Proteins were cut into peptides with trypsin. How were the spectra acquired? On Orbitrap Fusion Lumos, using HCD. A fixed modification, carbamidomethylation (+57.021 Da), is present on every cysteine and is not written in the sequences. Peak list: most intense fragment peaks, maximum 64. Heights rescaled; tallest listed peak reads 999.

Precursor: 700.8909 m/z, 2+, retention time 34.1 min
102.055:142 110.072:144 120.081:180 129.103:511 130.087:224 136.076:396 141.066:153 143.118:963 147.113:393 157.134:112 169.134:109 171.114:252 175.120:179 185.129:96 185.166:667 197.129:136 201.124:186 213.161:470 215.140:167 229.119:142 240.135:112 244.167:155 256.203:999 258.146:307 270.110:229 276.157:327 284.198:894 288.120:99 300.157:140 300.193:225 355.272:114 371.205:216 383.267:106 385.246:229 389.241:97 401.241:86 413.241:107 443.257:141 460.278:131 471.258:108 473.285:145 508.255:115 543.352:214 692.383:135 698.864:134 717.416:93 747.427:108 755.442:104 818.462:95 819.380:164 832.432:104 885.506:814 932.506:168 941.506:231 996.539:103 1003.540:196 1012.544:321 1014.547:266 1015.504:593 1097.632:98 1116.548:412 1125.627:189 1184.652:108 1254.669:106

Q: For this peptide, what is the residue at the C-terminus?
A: K, lysine.

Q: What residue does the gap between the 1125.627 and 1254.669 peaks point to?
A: The distance between the peaks is 129.042, which fits the residue mass of glutamate (E), 129.043.

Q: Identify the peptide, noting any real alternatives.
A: RVDGLTLGEAIEK [very strong, 99%]

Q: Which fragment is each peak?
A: 102.055 imm(E), 129.103 y1-H2O, 130.087 y1-NH3, 147.113 y1, 258.146 y2-H2O, 276.157 y2, 371.205 b3, 389.241 y3, 443.257 y4-NH3, 460.278 y4, 471.258 b9^2, 692.383 p-NH3^2, 755.442 b7, 941.506 b9, 1012.544 b10, 1097.632 a11, 1125.627 b11, 1254.669 b12

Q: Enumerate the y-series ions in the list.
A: y1, y2, y3 and y4.